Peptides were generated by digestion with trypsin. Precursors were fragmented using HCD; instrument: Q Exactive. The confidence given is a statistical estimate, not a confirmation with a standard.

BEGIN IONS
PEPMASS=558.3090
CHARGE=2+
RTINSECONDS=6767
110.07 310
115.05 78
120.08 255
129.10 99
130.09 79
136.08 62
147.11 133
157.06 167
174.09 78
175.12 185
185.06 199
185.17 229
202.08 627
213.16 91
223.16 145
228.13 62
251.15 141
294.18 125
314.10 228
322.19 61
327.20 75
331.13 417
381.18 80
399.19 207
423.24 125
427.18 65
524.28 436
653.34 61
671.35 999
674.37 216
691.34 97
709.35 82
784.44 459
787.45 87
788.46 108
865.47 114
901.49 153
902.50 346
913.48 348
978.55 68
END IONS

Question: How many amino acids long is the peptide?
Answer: Peptide length = 9 residues.

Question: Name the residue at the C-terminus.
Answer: K, that is, lysine.

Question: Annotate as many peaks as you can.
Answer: 147.11 [y1 +K]; 294.18 [y2 +F]; 865.47 [y7]; 978.55 [y8 +L]; 251.15 [b2 +HL]; 709.35 [b6]; 129.10 [y1-18]; 130.09 [y1-17]; 691.34 [b6-18]; 223.16 [a2]; 110.07 [Imm-H]; 120.08 [Imm-F]

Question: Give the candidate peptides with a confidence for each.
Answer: HLDEITLFK (confident, 99%)

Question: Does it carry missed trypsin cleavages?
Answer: None present.

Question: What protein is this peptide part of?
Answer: F-box/LRR-repeat protein 18 (FBXL18, Q96ME1, Homo sapiens), residues 698 to 706 (shared; other genes: 5).

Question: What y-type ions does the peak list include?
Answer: y1, y2, y7 and y8.